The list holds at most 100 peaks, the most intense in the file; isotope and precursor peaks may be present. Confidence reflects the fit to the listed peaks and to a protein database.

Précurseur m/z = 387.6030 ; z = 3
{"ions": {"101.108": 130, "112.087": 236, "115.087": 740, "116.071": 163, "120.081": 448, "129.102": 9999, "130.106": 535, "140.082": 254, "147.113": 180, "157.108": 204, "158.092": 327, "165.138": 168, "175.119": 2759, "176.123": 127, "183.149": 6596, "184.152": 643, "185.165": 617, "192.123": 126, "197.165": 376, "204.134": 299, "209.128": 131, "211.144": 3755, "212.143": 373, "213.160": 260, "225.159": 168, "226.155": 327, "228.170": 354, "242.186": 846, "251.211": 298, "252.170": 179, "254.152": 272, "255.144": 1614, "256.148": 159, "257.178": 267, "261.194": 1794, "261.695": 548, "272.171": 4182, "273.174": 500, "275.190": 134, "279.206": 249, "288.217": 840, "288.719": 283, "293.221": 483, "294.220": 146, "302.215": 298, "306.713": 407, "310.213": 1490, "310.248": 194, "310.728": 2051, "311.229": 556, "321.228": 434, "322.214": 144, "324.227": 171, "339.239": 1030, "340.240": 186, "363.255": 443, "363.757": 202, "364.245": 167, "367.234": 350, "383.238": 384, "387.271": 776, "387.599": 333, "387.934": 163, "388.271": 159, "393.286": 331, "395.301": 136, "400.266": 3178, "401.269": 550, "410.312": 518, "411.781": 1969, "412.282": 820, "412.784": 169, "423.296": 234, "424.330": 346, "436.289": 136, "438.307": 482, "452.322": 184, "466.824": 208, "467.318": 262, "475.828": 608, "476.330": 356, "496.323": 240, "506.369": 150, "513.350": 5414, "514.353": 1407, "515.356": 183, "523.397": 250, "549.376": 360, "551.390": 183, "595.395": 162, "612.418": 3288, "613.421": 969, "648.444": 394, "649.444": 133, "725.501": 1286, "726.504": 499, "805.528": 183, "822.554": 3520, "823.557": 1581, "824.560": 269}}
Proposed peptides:
1. PLKPLVIKPR - 99%
Modified residues: none
Molecular formula: C56H101N15O11
Theoretical neutral mass: 1159.7805 Da
Precursor mass error: +5.7 ppm
Share of listed intensity explained: 69%
Bonds covered: 8 of 9
Observed mass: 1159.787 Da
Peptide ends: one end was not made by the enzyme
Residues the ladder does not order: P1-L2
Fragment assignments: 101.11: imm K; 112.09: imm R-NH3; 157.11: y1-H2O; 158.09: y1-NH3; 175.12: y1; 176.12: y1 isotope; 183.15: a2; 184.15: a2 isotope; 185.17: int(LV-CO); 192.12: y3-NH3(2+); 211.14: b2; 213.16: int(LV); 226.16: int(KP); 242.19: int(LK); 255.14: y2-NH3; 256.15: y2-NH3 isotope; 257.18: y4(2+); 272.17: y2; 273.17: y2 isotope; 275.19: b5(2+); 306.71: y5(2+); 310.21: int(PLV); 321.23: b3-H2O; 322.21: b3-NH3; 339.24: b3; 340.24: b3 isotope; 363.26: y6(2+); 363.76: y6(2+) isotope; 383.24: y3-NH3; 387.60: p(3+); 387.93: p(3+) isotope; 388.27: p(3+) 2nd isotope; 400.27: y3; 401.27: y3 isotope; 411.78: y7(2+); 412.28: y7(2+) isotope; 412.78: y7(2+) 2nd isotope; 423.30: int(PLVI); 436.29: b4; 438.31: int(KPLV); 452.32: int(LKPL); 467.32: y8-NH3(2+); 475.83: y8(2+); 476.33: y8(2+) isotope; 496.32: y4-NH3; 513.35: y4; 514.35: y4 isotope; 515.36: y4 2nd isotope; 549.38: b5; 551.39: int(PLVIK); 595.40: y5-NH3; 612.42: y5; 613.42: y5 isotope; 648.44: b6; 649.44: b6 isotope; 725.50: y6; 726.50: y6 isotope; 805.53: y7-NH3; 822.55: y7; 823.56: y7 isotope; 824.56: y7 2nd isotope

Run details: The peptides result from digestion with trypsin. Instrument used: Q Exactive.